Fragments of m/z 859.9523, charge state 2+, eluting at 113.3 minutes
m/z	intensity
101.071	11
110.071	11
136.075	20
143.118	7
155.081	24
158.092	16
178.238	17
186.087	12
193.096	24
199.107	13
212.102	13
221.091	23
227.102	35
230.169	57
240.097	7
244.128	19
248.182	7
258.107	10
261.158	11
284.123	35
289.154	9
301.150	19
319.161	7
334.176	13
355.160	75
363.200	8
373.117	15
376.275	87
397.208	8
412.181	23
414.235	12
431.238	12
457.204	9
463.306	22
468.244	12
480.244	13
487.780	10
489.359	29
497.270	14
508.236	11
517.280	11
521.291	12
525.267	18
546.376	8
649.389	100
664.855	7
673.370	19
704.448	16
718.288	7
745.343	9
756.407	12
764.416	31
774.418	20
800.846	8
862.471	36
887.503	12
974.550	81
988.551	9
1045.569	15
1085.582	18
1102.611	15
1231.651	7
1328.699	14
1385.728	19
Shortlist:
  GYLGPEQLPDC[+57.0215]LK[+229.1629] - near certain
Formula: C74[13C]4H124N17[15N]O23S | Backbone bonds with an ion: 10 of 12 | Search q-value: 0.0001 | Protein match: Malate dehydrogenase, mitochondrial (MDH2, K0J107) | Species: Felis catus
Marked peaks:
immonium Q: 101.071
immonium Y: 136.075
a2: 193.096
b2: 221.091
cleaved tag: 230.169
int(GPE): 284.123
b3: 334.176
int(PEQ): 355.160
int(PDC[+57.0215]): 373.117
y1: 376.275
int(LGPE): 397.208
int(GPEQ): 412.181
int(PEQL): 468.244
y6^2: 487.780
y2: 489.359
y3: 649.389
y9^2: 664.855
b7: 745.343
y4: 764.416
y6: 974.550
y7-NH3: 1085.582
y7: 1102.611
y8: 1231.651
y9: 1328.699
y10: 1385.728

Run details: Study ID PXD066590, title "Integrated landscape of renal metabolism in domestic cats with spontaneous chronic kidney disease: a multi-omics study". Source species: Felis catus. Recorded for this sample: material: kidney cortex. For digestion, trypsin was used. The mass spectrometer used for acquisition was Orbitrap Fusion Lumos.